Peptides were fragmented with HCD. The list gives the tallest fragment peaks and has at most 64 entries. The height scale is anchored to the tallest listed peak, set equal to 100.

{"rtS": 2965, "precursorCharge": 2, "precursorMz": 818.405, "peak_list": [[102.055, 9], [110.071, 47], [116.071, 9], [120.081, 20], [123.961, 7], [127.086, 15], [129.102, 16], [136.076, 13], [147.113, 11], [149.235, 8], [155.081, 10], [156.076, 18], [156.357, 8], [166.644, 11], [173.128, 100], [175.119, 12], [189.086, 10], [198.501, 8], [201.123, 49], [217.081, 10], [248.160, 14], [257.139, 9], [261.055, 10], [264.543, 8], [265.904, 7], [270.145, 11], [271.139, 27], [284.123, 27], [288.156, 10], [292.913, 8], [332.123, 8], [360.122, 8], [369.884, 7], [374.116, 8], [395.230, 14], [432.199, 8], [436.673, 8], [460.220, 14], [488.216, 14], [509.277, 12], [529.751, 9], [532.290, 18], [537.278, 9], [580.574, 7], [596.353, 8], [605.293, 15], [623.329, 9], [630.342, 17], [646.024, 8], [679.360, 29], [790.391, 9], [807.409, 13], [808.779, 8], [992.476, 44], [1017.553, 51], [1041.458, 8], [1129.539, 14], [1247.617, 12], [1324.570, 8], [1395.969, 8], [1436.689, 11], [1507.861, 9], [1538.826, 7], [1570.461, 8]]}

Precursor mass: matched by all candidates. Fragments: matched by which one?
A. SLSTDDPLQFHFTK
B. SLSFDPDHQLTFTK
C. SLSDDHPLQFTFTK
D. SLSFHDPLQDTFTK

A

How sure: 99%
Peak identities: y1 at 147.113; y2 at 248.160; y3 at 395.230; y4 at 532.290; y5 at 679.360; y6 at 807.409; y8 at 1017.553; y8²⁺ at 509.277; y10 at 1247.617; b2 at 201.123; b3 at 288.156; y1-H2O at 129.102; y6-NH3 at 790.391; b3-H2O at 270.145; a2 at 173.128; int(ST) at 189.086; int(TD) at 217.081; int(PLQFH) at 623.329; imm H at 110.071; imm F at 120.081